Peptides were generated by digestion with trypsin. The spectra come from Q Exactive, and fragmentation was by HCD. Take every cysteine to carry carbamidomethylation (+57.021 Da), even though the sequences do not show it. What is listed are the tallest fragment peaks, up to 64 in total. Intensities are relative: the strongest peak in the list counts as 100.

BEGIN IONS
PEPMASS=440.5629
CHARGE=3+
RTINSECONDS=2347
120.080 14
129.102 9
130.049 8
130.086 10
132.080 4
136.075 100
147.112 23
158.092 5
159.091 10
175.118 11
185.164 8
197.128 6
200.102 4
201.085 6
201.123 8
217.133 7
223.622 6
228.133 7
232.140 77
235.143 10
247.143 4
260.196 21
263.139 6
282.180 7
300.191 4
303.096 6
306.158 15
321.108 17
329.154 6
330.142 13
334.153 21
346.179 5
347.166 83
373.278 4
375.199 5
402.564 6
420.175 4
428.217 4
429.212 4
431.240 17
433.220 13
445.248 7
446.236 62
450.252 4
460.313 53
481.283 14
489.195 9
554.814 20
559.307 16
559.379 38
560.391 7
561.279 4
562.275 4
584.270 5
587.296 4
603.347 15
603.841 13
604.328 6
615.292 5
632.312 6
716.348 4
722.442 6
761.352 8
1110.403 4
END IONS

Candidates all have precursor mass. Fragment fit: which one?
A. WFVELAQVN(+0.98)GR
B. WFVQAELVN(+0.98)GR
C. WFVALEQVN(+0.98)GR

Answer: B (WFVQAELVN(+0.98)GR). Tally of matched b and y ions: 8 for A, 10 for B and 7 for C.

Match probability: 99%
Marked peaks:
imm(F) 120.080
y_1-NH3 158.092
imm(W) 159.091
y_1 175.118
y_4²⁺ 223.622
y_2 232.140
a_2 306.158
y_3-H2O 329.154
y_3-NH3 330.142
b_2 334.153
y_3 347.166
int(FVQ) 375.199
y_4-NH3 429.212
b_3 433.220
y_4 446.236
b_4 561.279
b_5-NH3 615.292
b_5 632.312
b_6 761.352